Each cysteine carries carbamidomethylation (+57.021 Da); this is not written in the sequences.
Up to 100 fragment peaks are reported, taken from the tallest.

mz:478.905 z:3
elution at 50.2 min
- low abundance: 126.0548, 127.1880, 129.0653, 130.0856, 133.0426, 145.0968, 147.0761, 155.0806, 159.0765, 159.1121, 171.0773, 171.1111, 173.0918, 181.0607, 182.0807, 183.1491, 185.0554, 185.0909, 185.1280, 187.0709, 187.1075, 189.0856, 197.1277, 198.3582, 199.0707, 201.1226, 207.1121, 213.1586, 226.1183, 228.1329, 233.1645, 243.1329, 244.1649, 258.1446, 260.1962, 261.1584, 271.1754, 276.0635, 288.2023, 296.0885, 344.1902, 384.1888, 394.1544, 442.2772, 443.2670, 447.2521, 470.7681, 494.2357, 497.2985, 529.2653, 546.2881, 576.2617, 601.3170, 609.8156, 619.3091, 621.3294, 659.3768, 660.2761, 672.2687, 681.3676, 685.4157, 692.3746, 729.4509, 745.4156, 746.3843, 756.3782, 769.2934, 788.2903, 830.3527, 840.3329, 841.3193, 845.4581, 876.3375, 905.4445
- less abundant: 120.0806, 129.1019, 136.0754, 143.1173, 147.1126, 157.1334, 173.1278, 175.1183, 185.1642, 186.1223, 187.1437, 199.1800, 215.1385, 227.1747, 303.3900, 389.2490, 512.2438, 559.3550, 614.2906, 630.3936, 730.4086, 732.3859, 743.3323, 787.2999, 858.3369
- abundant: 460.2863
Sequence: ESGKQCDAVATLR - very high
PTMs: only the fixed ones
Assigned peaks: 175.1183 = y_1; 288.2023 = y_2; 389.2490 = y_3; 460.2863 = y_4; 559.3550 = y_5; 630.3936 = y_6; 745.4156 = y_7; 905.4445 = y_8; 609.8156 = y_11^2; 271.1754 = y_2-NH3; 186.1223 = y_3-H2O^2; 442.2772 = y_4-H2O; 199.0707 = b_2-H2O; 384.1888 = b_4-H2O; 512.2438 = b_5-H2O; 672.2687 = b_6-H2O; 787.2999 = b_7-H2O; 788.2903 = b_7-NH3; 394.1544 = b_7-H2O^2; 858.3369 = b_8-H2O; 189.0856 = a_2; 133.0426 = Imm-C(cam)

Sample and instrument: Proteins were cut into peptides with trypsin. Precursors were fragmented using HCD.